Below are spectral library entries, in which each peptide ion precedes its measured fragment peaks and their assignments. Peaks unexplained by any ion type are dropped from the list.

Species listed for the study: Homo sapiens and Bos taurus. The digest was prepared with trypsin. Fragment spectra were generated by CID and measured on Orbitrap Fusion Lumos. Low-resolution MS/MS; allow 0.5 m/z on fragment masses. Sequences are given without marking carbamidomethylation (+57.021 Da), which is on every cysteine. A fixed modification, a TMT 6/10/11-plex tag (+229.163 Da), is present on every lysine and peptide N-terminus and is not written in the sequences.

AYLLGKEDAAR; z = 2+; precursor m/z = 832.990
Mz 317.14 Int 48 (y3); Mz 464.24 Int 31 (b2); Mz 577.24 Int 39 (b3);
Mz 674.80 Int 18 (b8^2+); Mz 690.27 Int 24 (b4); Mz 823.81 Int 27 (p-H2O^2+);
Mz 975.38 Int 40 (y7); Mz 976.33 Int 23 (y7 M+1); Mz 1088.42 Int 24 (y8);
Mz 1089.44 Int 17 (y8 M+1); Mz 1233.57 Int 18 (b7); Mz 1348.56 Int 100 (b8);
Mz 1349.49 Int 58 (b8 M+1)
ID confidence: very strong

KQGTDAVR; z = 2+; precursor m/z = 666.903
Mz 345.20 Int 71 (y3); Mz 494.82 Int 32 (b5^2+); Mz 530.40 Int 14 (b6^2+);
Mz 587.39 Int 23 (b1); Mz 657.58 Int 39 (p-H2O^2+); Mz 988.43 Int 100 (b5);
Mz 989.44 Int 59 (b5 M+1); Mz 1158.49 Int 20 (b7)
ID confidence: strong

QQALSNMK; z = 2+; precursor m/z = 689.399
Mz 358.16 Int 30 (b1); Mz 376.22 Int 100 (y1); Mz 486.23 Int 36 (b2);
Mz 507.20 Int 31 (y2); Mz 557.28 Int 47 (b3); Mz 670.31 Int 47 (b4);
Mz 680.28 Int 62 (p-H2O^2+); Mz 681.30 Int 70 (p-NH3^2+); Mz 708.26 Int 47 (y4);
Mz 821.38 Int 44 (y5); Mz 892.35 Int 33 (y6); Mz 1002.31 Int 37 (b7);
Mz 1003.37 Int 29 (b7 M+1); Mz 1020.37 Int 50 (y7); Mz 1021.38 Int 29 (y7 M+1)
ID confidence: very strong